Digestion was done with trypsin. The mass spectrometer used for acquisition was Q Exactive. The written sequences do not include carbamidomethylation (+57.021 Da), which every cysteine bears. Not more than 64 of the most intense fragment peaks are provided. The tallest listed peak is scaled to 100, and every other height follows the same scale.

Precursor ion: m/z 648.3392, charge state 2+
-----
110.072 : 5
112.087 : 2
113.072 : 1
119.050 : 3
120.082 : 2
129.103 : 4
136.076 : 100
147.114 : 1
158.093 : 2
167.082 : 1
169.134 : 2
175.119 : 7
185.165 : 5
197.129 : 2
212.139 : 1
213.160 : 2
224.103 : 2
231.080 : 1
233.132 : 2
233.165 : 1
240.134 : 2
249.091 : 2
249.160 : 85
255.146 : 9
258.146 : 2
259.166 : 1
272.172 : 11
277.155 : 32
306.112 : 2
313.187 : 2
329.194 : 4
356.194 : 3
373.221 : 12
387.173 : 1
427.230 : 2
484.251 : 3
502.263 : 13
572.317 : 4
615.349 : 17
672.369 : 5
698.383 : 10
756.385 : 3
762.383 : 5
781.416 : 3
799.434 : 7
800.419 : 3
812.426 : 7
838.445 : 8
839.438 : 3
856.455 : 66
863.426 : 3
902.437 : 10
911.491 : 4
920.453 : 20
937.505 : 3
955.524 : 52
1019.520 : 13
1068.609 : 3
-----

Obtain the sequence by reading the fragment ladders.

The precursor ion (m/z 648.3392, charge 2+) has a neutral mass of 1294.664 Da.

y fragments, read from the C-terminus, starting with one water and one proton (19.018):
y1 175.119: +156.101 = R
y2 272.172: +97.053 = P
y3 373.221: +101.049 = T
y4 502.263: +129.042 = E
y5 615.349: +113.086 = L/I
y6 762.383: +147.034 = M(+15.99)
y7 863.426: +101.043 = T
y8 920.453: +57.027 = G
y9 1019.520: +99.067 = V
Between the last y ion and the whole peptide (MH+): 276.15 = possibly L/I + Y (order not shown)

Together the steps give [gap 276.15]VGTM(+15.99)LETPR, with each open stretch written as its mass. Mass does not tell L from I, so L stands for either.

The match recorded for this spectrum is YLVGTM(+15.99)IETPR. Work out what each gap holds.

The gap of 276.15 is YL, calculated 276.147.
Whole peptide: calculated 1294.659 Da, measured 1294.664.

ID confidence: confident
Matched peaks:
| m/z | ion |
|---|---|
| 175.119 | y1 |
| 272.172 | y2 |
| 373.221 | y3 |
| 502.263 | y4 |
| 615.349 | y5 |
| 762.383 | y6 |
| 863.426 | y7 |
| 920.453 | y8 |
| 1019.520 | y9 |
| 277.155 | b2 |
| 158.093 | y1-NH3 |
| 255.146 | y2-NH3 |
| 356.194 | y3-NH3 |
| 484.251 | y4-H2O |
| 698.383 | y6-CH4SO |
| 799.434 | y7-CH4SO |
| 856.455 | y8-CH4SO |
| 902.437 | y8-H2O |
| 955.524 | y9-CH4SO |
| 1068.609 | y10-CH4SO |
| 249.160 | a2 |
| 185.165 | internal-LV-CO |
| 213.160 | internal-LV |
| 231.080 | internal-TM(+15.99)-H2O |
| 240.134 | internal-VGT-H2O |
| 249.091 | internal-TM(+15.99) |
| 258.146 | internal-VGT |
| 306.112 | internal-GTM(+15.99) |
| 112.087 | imm(R-NH3) |
| 136.076 | imm(Y) |